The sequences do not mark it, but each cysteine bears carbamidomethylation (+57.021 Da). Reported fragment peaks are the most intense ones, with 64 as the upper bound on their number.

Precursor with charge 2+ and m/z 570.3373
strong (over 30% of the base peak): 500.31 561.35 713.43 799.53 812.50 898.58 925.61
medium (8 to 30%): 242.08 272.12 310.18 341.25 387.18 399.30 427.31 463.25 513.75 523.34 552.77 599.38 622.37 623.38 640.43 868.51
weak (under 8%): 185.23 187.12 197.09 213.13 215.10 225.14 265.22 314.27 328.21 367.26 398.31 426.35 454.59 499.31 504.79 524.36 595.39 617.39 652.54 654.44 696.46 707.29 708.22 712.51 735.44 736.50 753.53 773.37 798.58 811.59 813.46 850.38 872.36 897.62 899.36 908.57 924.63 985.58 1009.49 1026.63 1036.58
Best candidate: LTIVNVIDSR[Label:13C(6)15N(4)]
Confidence in the match: 99%
Mods: a heavy SILAC label on R10; Molecular formula: C43[13C]6H88N10[15N]4O16; Explained intensity: 61%; Backbone bonds with an ion: 9 of 9; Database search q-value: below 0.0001; Source protein: Putative universal stress protein SAV1710 (SAV1710, Q99TF3); Position in protein: 35-44; Taxon: Staphylococcus aureus
Peak annotations: 185.23 y1+; 187.12 a2+; 197.09 b2-H2O+; 215.10 b2+; 272.12 y2+; 310.18 b3-H2O+; 328.21 b3+; 387.18 y3+; 399.30 a4+; 427.31 b4+; 463.25 y8++; 500.31 y4+; 513.75 y9++; 523.34 b5-H2O+; 561.35 precursor-H2O++; 599.38 y5+; 622.37 b6-H2O+; 640.43 b6+; 713.43 y6+; 735.44 b7-H2O+; 736.50 b7-NH3+; 753.53 b7+; 812.50 y7+; 813.46 y7+ M+1; 868.51 b8+; 908.57 y8-NH3+; 925.61 y8+; 1009.49 y9-NH3+; 1026.63 y9+

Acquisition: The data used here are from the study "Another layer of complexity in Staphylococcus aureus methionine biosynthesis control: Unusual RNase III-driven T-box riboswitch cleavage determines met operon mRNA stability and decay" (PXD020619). The sample originates from Staphylococcus aureus subsp. aureus str. Newman. The study examines how a T-box riboswitch and RNase III/RNase J-mediated RNA decay control the methionine biosynthesis operon metICFE-mdh in Staphylococcus aureus. For proteomics, bacteria grown in chemically defined medium without methionine were given methionine and sampled over time, both for label-free protein quantification and for protein half-life determination by a SILAC-style heavy/light arginine and lysine medium switch. Conditions of this sample: strain: Newman; material: cells; medium: chemically defined medium without methionine; treatment: methionine addition after methionine deprivation; dose: 10 mM methionine. Digestion of the proteins employed trypsin. Fragment tolerance: 0.5 m/z.